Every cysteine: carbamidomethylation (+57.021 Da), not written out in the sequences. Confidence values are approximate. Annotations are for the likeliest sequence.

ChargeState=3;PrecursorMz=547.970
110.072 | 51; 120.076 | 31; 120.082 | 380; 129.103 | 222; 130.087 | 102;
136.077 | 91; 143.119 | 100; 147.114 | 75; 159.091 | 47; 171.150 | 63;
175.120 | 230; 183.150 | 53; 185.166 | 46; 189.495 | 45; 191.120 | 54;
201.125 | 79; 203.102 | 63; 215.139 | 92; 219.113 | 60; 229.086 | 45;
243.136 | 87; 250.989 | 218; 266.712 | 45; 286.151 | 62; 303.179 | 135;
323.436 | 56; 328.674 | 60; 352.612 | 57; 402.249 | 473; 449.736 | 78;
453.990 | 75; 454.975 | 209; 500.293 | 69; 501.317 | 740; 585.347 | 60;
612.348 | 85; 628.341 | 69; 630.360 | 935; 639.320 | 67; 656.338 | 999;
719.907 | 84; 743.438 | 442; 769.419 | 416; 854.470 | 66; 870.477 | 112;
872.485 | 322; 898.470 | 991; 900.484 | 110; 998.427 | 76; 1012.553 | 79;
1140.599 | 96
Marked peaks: y1 = 175.120; y2 = 303.179; y3 = 402.249; y4 = 501.317; y5 = 630.360; y6 = 743.438; y7 = 872.485; b5 = 656.338; b5²⁺ = 328.674; b6 = 769.419; b7 = 898.470; b7²⁺ = 449.736; b9 = 1140.599; y2-NH3 = 286.151; y5-H2O = 612.348; y7-H2O = 854.470; b3-NH3²⁺ = 191.120; b5-NH3 = 639.320; a5 = 628.341; a7 = 870.477; internal-EI-CO = 215.139; internal-EI = 243.136
Candidate: IRQEEIEIEVVQR at M+1 (fairly confident, 90%)
PTMs: none; Molecular formula: C70H121N21O24; Calculated mass: 1639.8893 Da

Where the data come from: Organism of origin: Homo sapiens. Proteins were cut into peptides with trypsin. Fragmentation by HCD.